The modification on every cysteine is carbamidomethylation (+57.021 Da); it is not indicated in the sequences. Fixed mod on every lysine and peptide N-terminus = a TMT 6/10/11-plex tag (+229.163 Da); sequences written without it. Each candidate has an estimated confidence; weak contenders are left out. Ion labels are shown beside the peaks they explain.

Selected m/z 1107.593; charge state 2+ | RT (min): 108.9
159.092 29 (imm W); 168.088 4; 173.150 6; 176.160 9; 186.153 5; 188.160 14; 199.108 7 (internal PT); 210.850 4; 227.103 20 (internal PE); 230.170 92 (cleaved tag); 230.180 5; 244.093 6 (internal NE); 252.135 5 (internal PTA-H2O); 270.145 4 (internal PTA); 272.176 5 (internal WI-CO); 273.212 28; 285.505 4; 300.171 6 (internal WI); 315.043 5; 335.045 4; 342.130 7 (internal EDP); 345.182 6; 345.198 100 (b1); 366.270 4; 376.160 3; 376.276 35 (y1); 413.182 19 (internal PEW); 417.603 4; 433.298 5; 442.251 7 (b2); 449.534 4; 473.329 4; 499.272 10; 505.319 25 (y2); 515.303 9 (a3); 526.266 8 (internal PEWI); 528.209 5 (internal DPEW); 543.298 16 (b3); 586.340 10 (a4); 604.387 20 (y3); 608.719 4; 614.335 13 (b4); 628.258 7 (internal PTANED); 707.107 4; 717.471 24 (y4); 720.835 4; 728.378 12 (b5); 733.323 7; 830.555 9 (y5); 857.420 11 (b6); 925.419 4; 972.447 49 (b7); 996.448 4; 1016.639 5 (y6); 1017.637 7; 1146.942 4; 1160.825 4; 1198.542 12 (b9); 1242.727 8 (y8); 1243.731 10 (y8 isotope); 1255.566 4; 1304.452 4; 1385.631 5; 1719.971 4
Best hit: DPTANEDPEWILVEK
Confidence in the match: almost certain, 99%
Mods: only the fixed ones | Theoretical neutral mass: 2213.1622 Da | Matched intensity: 76% | Backbone bonds with an ion: 13 of 14 | Protein: Reticulocalbin-2 (Rcn2, Q8BP92) | Residues: 221-235 | Organism: Mus musculus | Residues whose order the peaks leave open: P8-E9

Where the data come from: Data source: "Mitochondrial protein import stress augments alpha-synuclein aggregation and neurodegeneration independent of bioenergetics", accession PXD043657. Species: Mus musculus. The proteins underwent trypsin digestion. Instrument of acquisition: Orbitrap Fusion Lumos.